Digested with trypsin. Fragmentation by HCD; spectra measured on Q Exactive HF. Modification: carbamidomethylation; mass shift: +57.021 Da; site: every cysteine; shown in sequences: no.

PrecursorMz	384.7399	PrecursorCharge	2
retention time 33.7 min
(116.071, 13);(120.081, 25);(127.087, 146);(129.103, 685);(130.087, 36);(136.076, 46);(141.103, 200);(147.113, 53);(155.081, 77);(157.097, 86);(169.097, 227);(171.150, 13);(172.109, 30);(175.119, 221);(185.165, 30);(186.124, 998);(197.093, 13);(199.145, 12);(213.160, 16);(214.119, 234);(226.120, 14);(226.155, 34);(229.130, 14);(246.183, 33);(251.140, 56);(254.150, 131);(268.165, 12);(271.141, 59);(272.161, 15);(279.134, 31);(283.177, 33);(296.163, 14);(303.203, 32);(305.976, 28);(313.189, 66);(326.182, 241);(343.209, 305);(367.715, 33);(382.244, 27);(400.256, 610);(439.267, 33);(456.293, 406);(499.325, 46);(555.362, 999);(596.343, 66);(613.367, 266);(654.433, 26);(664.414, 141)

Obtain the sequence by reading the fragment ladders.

The precursor at m/z 384.7399 with charge 2+ has a neutral mass of 767.465 Da.

Start at 19.018 (water plus a proton) and follow the y series from the C-terminus:
y1 175.119: +156.101 = R
y3 343.209: +168.090 = perhaps A + P (order unknown)
y4 456.293: +113.084 = L/I
y5 555.362: +99.069 = V
y6 654.433: +99.071 = V
Subtract the last y ion from the whole peptide (MH+): 114.04 = N

b ladder, read from the N-terminal end, beginning with a proton (1.007):
b2 214.119: +213.112 = perhaps G + R, or N + V (order unknown)
b3 313.189: +99.070 = V

So far the sequence reads NVVL[gap 168.090]R, with masses in place of the unread parts. L = Leu or Ile.

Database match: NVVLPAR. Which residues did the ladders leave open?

- PA: calculated 168.090, observed 168.090
Its calculated mass is 767.465 Da, and the precursor gives 767.465.

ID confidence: secure, 99%
Marked peaks:
175.119,y1
343.209,y3
456.293,y4
555.362,y5
654.433,y6
214.119,b2
313.189,b3
229.130,y2-NH3
326.182,y3-NH3
439.267,y4-NH3
197.093,b2-NH3
296.163,b3-NH3
186.124,a2
141.103,PA-CO internal
169.097,PA internal
171.150,VV-CO internal
185.165,VL-CO internal
199.145,VV internal
213.160,VL internal